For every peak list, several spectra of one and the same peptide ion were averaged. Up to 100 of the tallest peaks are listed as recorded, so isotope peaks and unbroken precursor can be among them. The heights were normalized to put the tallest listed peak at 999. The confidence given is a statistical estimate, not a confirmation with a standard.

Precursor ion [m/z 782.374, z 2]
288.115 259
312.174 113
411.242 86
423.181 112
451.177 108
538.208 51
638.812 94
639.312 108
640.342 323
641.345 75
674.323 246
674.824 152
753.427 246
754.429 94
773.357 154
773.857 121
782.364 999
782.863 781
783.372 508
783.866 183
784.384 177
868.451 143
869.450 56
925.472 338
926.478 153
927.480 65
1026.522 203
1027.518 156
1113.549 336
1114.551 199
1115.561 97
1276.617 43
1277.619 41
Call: SEAYSTGDLGTAVHR
Estimated probability: 0.99
Modifications: none
Intensity explained: 97%
Order taken from the database: S1-E2, G10-A12, H14-R15
Peak labels: 312.174 = y2, 411.242 = y3, 640.342 = y6, 753.427 = y7, 868.451 = y8, 925.472 = y9, 1026.522 = y10, 1113.549 = y11, 1276.617 = y12, 638.812 = y12^2, 674.323 = y13^2, 288.115 = b3, 451.177 = b4, 538.208 = b5, 423.181 = a4, 773.357 = parent-H2O^2, 782.364 = parent^2, 639.312 = y12^2 iso1, 641.345 = y6 iso1, 674.824 = y13^2 iso1, 754.429 = y7 iso1, 773.857 = parent-H2O^2 iso1, 782.863 = parent^2 iso1, 783.372 = parent^2 iso2, 783.866 = parent^2 iso3, 869.450 = y8 iso1, 926.478 = y9 iso1, 927.480 = y9 iso2, 1027.518 = y10 iso1, 1114.551 = y11 iso1, 1115.561 = y11 iso2, 1277.619 = y12 iso1

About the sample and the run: Sample source (organism): Zea mays. The experiment used CID for fragmentation.